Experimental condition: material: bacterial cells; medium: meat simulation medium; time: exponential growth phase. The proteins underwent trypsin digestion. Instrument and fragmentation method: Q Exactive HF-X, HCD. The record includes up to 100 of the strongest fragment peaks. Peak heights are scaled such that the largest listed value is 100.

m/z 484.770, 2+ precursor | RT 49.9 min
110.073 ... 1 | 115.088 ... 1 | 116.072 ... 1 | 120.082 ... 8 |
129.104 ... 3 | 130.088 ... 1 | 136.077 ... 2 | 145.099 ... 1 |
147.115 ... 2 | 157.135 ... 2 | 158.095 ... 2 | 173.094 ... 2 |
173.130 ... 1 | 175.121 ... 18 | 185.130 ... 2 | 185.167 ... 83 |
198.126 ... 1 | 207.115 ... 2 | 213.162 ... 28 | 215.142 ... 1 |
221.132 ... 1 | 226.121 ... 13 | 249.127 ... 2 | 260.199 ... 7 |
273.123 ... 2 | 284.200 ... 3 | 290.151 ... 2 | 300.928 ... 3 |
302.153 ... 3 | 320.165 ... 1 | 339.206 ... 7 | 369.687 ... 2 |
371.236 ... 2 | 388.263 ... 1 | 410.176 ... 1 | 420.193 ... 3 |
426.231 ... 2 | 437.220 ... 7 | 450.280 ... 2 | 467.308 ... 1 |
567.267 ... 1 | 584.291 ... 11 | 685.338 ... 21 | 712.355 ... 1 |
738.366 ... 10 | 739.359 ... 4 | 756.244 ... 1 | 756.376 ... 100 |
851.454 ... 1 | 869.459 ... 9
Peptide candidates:
1. VIATFFDR [99%]
Mods: none
Molecular formula: C46H69N11O12
Bonds covered: 7 of 7
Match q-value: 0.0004
Order not shown by the fragments: none
Marked peaks: 120.082 (Imm-F), 145.099 (int AT-CO), 157.135 (int IA-CO), 158.095 (y1-NH3), 173.094 (int AT), 175.121 (y1), 185.130 (int IA), 185.167 (a2), 213.162 (b2), 221.132 (int TF-CO), 249.127 (int TF), 273.123 (y2-NH3), 284.200 (b3), 290.151 (y2), 302.153 (int ATF-H2O), 320.165 (int ATF), 369.687 (y6-H2O²⁺), 410.176 (int FFD), 420.193 (y3-NH3), 426.231 (y7-H2O²⁺), 437.220 (y3), 567.267 (y4-NH3), 584.291 (y4), 685.338 (y5), 738.366 (y6-H2O), 756.376 (y6), 851.454 (y7-H2O), 869.459 (y7)